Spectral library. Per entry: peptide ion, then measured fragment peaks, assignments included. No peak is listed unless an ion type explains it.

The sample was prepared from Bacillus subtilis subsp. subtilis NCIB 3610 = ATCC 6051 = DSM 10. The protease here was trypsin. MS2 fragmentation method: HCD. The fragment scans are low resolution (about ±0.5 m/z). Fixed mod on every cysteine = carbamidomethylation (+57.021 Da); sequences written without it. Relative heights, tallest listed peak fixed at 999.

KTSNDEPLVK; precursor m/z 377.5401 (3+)
228.7 698 y4++
230.1 200 b2
246.2 574 y2
299.1 57 b3-H2O
317.2 128 b3
341.2 59 y3-H2O
359.2 619 y3
414.2 185 b4-NH3
415.3 57 b4-NH3 iso1
431.2 134 b4
456.3 999 y4
457.2 262 y4 iso1
546.2 754 b5
547.2 131 b5 iso1
Estimated probability: 99%

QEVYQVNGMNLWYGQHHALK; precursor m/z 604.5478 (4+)
258.1 768 b2
260.3 319 y2
331.2 329 y3
339.2 305 b3-H2O
357.2 862 b3
358.2 221 b3 iso1
468.2 639 y4
519.1 276 y13+++
520.2 599 b4
521.3 233 b4 iso1
627.2 585 y10++
648.3 729 b5
649.3 263 b5 iso1
683.7 385 y11++
777.8 410 y13++
790.4 680 y7
791.4 357 y7 iso1
835.2 999 y14++
953.4 691 y8
954.4 519 y8 iso1
1139.5 421 y9
1140.5 355 y9 iso1
Estimated probability: 99%

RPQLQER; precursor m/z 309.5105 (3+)
226.1 96 a2
254.2 999 b2
304.1 344 y2
354.2 94 a3
364.2 161 b3-H2O
382.3 480 b3
383.1 86 b3 iso1
432.2 410 y3
433.2 85 y3 iso1
545.3 100 y4
Estimated probability: 98%

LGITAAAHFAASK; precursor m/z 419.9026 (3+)
234.2 498 y2
330.9 264 y6++
376.1 375 y4
385.1 646 b4
402.1 735 y8++
437.2 483 y9++
487.9 999 y10++
523.2 439 y5
572.6 366 y12++
660.1 482 y6
731.2 355 y7
802.3 503 y8
873.3 306 y9
974.4 333 y10
Estimated probability: 99%

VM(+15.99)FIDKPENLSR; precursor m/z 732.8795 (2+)
247.2 473 b2
262.1 90 y2
358.1 81 y3-NH3 or y6++
376.2 73 b3-H2O
394.2 226 b3
422.2 96 y7++
479.2 145 a4
715.4 999 y6
843.4 384 y7
844.4 124 y7 iso1
958.4 448 y8
1071.5 153 y9
Estimated probability: 98%

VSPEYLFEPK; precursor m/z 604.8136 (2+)
227.2 379 y2-NH3
244.2 999 y2
355.1 208 y3-H2O
463.2 185 y7++
511.9 949 y8++
520.2 169 y4
633.3 214 y5
796.4 413 y6
797.4 166 y6 iso1
836.3 191 b7
925.4 258 y7
965.4 309 b8
1022.5 307 y8
Estimated probability: 99%